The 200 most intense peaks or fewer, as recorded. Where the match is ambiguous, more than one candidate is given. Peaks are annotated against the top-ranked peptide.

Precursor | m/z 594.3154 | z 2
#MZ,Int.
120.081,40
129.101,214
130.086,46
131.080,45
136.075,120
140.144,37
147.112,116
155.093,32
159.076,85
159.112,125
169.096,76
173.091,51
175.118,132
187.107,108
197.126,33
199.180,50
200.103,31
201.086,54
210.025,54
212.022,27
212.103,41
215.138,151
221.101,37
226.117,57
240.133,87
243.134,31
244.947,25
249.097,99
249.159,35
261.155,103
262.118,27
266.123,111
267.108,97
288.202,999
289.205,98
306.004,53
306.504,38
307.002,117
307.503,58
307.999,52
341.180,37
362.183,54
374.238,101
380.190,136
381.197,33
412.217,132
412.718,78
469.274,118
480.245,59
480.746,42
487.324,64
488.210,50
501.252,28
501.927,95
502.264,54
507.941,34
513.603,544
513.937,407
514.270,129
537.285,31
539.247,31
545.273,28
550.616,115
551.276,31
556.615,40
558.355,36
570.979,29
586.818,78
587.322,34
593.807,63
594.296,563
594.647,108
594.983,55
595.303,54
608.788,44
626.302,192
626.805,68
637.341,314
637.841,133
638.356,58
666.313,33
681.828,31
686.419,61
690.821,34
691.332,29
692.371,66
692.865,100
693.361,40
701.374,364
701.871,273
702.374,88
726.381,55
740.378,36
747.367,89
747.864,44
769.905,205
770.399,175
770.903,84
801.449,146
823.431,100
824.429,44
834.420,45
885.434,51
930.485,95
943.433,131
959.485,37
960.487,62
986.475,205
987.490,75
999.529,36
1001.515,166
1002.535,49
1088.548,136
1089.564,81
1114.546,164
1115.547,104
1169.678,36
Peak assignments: 147.112 -> y1 +K, 261.155 -> y2 +N, 374.238 -> y3 +L, 487.324 -> y4 +L, 558.355 -> y5 +A, 686.419 -> y6 +Q, 801.449 -> y7 +D, 930.485 -> y8 +E, 1001.515 -> y9 +A, 1088.548 -> y10 +S, 187.107 -> b2 +VS, 129.101 -> y1-H2O, 130.086 -> y1-NH3, 169.096 -> b2-H2O, 240.133 -> b3-H2O, 159.112 -> a2
ID: VSAEDQALLNK [99%]
Modified residues: none; Error: -2.6 ppm; Bonds covered: 10 of 10; Stretches of unproven order: none

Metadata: Sample source (organism): Caenorhabditis elegans. Experimental condition: material: embryos; treatment: heat stress (26 °C); extract: GFP-Trap immunoprecipitation. Cleaved with trypsin. Tandem mass spectra were obtained on Orbitrap Exploris 480 by means of HCD fragmentation.